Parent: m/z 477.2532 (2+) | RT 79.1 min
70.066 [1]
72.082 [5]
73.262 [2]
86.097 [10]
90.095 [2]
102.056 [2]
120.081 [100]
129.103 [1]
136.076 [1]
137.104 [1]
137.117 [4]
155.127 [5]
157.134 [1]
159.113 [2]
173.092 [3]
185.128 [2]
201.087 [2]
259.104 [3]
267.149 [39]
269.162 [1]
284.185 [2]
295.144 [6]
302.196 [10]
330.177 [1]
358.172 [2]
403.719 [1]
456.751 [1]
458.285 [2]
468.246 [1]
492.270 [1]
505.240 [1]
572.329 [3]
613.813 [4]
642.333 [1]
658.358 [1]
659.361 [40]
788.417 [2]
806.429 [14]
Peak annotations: y(1) (155.127), y(2) (302.196), y(4) (458.285), y(5) (572.329), y(6) (659.361), y(7) (806.429), y(7)++ (403.719), b(2) (295.144), y(1)-H2O (137.117), y(2)-H2O (284.185), y(6)-NH3 (642.333), y(7)-H2O (788.417), a(2) (267.149), parent-H2O++ (468.246), internal SNG (259.104), internal SNGV (358.172), Imm-V (72.082), Imm-F (120.081)
Match: FFSNGVFK[Label:13C(6)15N(2)]
Confidence in the match: 99%
Other possibilities: none close
Modifications: a heavy SILAC label on K8
Formula: C41[13C]6H64N8[15N]2O11
Calculated monoisotopic mass: 952.4898 Da
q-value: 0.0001
Precursor neutral mass: 952.492 Da
Order not fixed by the main ion series: G5-V6

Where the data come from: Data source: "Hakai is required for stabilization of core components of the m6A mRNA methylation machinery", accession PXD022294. The biological source of the sample is Drosophila melanogaster. Sample details: strain: S2R+; material: cells; silac mix: Hakai knockdown (heavy) vs lacZ control knockdown (light), forward. Enzyme: trypsin. Fragmentation was carried out by HCD, with Q Exactive Plus as the instrument.